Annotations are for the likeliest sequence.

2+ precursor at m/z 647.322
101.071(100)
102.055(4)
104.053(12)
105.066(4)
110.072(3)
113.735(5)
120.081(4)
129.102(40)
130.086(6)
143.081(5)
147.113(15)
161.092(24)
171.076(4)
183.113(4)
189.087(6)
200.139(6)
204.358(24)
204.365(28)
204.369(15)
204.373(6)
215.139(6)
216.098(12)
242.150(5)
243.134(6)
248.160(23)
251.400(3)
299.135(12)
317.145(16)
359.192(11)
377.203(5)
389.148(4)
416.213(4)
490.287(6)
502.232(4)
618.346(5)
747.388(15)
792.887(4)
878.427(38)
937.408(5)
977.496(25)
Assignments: Imm-Q at 101.071, Imm-E at 102.055, Imm-M at 104.053, y1-H2O at 129.102, y1-NH3 at 130.086, y1 at 147.113, a2 at 161.092, b2-H2O at 171.076, b2 at 189.087, LE-CO internal at 215.139, SQ internal at 216.098, QL internal at 242.150, LE internal at 243.134, y2 at 248.160, b3-H2O at 299.135, b3 at 317.145, y3-H2O at 359.192, y3 at 377.203, MEQ internal at 389.148, b4 at 416.213, y4 at 490.287, MEQL internal at 502.232, y5 at 618.346, y6 at 747.388, y7 at 878.427, y8 at 977.496
Best match: TSQVMEQLETK
Conf.: confident, 99%
Mods: none; Theoretical neutral mass: 1292.6282 Da; Share of listed intensity explained: 78%; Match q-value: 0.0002; Precursor neutral mass: 1292.629 Da

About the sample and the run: Digest: trypsin. Instrument used: Q Exactive.